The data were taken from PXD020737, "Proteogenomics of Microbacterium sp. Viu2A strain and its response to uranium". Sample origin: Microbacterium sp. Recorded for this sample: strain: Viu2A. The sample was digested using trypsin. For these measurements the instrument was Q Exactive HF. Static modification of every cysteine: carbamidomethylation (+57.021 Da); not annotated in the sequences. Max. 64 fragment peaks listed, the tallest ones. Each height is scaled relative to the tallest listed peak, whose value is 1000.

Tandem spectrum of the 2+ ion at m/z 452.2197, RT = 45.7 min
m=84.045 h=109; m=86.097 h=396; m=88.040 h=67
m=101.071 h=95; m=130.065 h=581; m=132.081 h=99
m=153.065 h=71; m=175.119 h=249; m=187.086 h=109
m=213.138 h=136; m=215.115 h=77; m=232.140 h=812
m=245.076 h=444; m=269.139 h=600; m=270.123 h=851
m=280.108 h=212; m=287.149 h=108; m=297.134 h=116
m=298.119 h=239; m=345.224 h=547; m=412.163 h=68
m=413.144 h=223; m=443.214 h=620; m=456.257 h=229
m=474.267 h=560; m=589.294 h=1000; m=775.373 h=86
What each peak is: 589.294 is y5 | 232.140 is y2 | 443.214 is precursor-H2O++ | 474.267 is y4 | 345.224 is y3 | 245.076 is int(DE) | 86.097 is imm. L/I | 175.119 is y1 | 298.119 is b2-NH3 | 456.257 is y4-H2O | 413.144 is b3-NH3 | 297.134 is b2-H2O | 84.045 is imm. E-H2O | 287.149 is a2 | 101.071 is a1 | 775.373 is y6 | 215.115 is y2-NH3 | 412.163 is b3-H2O | 88.040 is imm. D
What it could be:
#1 QWDEIGR	near certain
Modified residues: none
Calculated monoisotopic mass: 902.4246 Da
Error: +0.2 ppm
Order taken from the database: none